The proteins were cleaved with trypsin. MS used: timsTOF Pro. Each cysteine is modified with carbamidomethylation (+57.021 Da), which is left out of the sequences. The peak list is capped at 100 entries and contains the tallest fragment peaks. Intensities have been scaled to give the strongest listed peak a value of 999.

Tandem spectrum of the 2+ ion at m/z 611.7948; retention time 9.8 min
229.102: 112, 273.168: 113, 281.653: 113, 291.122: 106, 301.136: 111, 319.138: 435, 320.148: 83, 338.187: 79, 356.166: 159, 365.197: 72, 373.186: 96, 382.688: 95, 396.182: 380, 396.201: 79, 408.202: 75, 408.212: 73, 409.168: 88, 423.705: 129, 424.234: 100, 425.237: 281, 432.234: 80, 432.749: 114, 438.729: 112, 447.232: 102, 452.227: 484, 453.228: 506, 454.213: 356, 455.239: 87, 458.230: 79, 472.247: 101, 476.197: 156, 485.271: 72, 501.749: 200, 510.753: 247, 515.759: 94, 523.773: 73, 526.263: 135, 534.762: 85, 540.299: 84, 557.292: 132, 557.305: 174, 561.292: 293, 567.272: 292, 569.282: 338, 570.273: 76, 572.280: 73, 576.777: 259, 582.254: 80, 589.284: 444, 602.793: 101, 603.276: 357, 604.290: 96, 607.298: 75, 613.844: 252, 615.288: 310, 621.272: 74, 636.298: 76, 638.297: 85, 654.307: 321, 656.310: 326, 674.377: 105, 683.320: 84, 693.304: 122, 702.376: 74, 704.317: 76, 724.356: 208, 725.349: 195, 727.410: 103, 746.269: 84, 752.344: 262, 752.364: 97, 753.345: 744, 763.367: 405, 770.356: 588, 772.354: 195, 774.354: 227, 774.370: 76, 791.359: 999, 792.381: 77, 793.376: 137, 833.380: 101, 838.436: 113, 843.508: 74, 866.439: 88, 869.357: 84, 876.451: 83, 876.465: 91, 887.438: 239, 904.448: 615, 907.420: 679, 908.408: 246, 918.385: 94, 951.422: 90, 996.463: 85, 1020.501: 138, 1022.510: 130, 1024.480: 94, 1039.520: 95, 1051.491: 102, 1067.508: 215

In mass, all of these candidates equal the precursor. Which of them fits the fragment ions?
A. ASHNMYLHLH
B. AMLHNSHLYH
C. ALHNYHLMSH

The answer is B. The matched b and y ions number 1 for A, 15 for B and 1 for C.

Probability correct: 0.99
Explained peaks:
319.138,y2
569.282,y4
656.310,y5
770.356,y6
907.420,y7
454.213,y7^2
1020.501,y8
510.753,y8^2
453.228,b4
567.272,b5
654.307,b6
791.359,b7
396.182,b7^2
904.448,b8
1067.508,b9
638.297,y5-H2O
752.344,y6-H2O
501.749,y8-H2O^2
636.298,b6-H2O
763.367,a7
876.451,a8
1039.520,a9
602.793,precursor-H2O^2
603.276,precursor-NH3^2
452.227,LHNS internal
476.197,HNSH internal